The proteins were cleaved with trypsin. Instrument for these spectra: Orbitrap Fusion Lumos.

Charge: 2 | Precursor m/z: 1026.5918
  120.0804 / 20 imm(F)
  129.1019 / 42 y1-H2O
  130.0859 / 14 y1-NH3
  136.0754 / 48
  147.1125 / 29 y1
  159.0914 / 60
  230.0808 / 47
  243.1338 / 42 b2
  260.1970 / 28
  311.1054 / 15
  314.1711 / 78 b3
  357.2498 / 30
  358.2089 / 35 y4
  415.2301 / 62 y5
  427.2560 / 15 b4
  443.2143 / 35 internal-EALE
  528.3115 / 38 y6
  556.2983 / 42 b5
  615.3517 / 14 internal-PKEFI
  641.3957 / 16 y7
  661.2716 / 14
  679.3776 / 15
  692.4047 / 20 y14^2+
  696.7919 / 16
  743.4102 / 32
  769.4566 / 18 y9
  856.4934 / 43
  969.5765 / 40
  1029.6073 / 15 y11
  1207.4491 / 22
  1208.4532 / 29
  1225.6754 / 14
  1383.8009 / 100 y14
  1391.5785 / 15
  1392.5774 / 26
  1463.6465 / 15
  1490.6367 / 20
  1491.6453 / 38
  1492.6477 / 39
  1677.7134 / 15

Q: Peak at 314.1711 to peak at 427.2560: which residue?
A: Subtraction gives 113.0849, which matches the residue mass of leucine or isoleucine (L/I) (113.0841).

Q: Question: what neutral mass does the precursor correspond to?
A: 2051.169 Da [(m/z − 1.00728) × 2].

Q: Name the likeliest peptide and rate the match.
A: {"IEALEIPKEFIGAIIGPGGK": "secure, 99%"}